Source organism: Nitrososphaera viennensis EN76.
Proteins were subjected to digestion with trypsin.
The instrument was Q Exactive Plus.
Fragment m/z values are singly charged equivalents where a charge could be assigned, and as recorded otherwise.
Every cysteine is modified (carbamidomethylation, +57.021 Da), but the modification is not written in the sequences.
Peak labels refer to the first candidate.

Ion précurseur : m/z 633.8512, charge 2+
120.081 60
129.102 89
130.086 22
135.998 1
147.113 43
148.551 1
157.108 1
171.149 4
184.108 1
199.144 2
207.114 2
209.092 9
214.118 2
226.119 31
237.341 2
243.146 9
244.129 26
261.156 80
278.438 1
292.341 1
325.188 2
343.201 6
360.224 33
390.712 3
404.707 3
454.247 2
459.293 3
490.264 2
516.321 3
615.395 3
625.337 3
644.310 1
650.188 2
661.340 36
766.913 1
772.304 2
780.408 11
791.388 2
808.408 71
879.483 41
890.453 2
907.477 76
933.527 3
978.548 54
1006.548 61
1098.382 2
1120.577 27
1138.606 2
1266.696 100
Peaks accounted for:
147.113,y1 +K
261.156,y2 +N
360.224,y3 +V
459.293,y4 +V
661.340,b6
808.408,b7 +F
404.707,b7^2
907.477,b8 +V
454.247,b8^2
1006.548,b9 +V
129.102,y1-18
130.086,y1-17
243.146,y2-18
244.129,y2-17
343.201,y3-17
644.310,b6-17
791.388,b7-17
890.453,b8-17
879.483,a8
978.548,a9
625.337,precursor-17^2
1266.696,precursor
171.149,int(VV-28)
199.144,int(VV)
214.118,int(VN)
120.081,immonium F
Assignment: RVSFGNFVVNK
Probability: 99%
PTMs: none
Chemical formula: C58H91N17O15
Monoisotopic mass: 1265.6881 Da
Precursor mass error: -0.2 ppm
Explained intensity: 88%
Cleavages seen: 5 of 10
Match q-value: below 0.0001
Neutral mass: 1265.688 Da